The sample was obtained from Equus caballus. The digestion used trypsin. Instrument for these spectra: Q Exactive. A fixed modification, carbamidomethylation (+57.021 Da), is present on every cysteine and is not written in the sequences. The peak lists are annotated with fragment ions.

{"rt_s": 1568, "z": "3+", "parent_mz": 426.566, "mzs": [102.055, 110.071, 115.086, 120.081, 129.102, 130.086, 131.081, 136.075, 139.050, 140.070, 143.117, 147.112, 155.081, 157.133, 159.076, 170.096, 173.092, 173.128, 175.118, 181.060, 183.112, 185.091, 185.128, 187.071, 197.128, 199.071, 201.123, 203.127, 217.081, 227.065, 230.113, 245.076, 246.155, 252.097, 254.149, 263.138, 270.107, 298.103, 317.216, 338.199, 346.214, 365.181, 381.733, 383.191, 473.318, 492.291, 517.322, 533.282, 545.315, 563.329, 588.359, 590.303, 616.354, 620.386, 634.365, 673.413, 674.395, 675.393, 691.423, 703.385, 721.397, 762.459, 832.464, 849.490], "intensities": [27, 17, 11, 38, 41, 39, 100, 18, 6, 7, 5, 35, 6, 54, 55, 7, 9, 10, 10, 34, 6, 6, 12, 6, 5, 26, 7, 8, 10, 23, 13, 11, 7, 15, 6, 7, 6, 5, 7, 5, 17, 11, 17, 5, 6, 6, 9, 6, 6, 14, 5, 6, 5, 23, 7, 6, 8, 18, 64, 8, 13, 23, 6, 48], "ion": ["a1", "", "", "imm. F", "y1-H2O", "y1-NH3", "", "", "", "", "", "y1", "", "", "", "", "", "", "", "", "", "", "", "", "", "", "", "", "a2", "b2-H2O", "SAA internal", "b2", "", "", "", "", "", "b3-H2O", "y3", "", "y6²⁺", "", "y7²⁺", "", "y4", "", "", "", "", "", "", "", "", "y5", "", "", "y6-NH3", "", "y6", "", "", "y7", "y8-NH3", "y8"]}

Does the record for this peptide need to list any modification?
No, nothing to report.

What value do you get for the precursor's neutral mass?
1276.676 Da, found by subtracting 1.00728 from the m/z and multiplying the difference by 3.

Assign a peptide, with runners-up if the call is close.
EDAISAAFRGLK
Reliability: 0.99

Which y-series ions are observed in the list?
y1, y3, y4, y5, y6, y7 and y8.

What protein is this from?
Lumican (LUM, A0A9L0T021), residues 189 to 200; it is shared, with other genes numbering 1.

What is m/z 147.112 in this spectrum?
That peak, m/z 147.112, is y1: the last residue (K), charge 1+.

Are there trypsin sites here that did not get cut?
1, C-terminal to R9.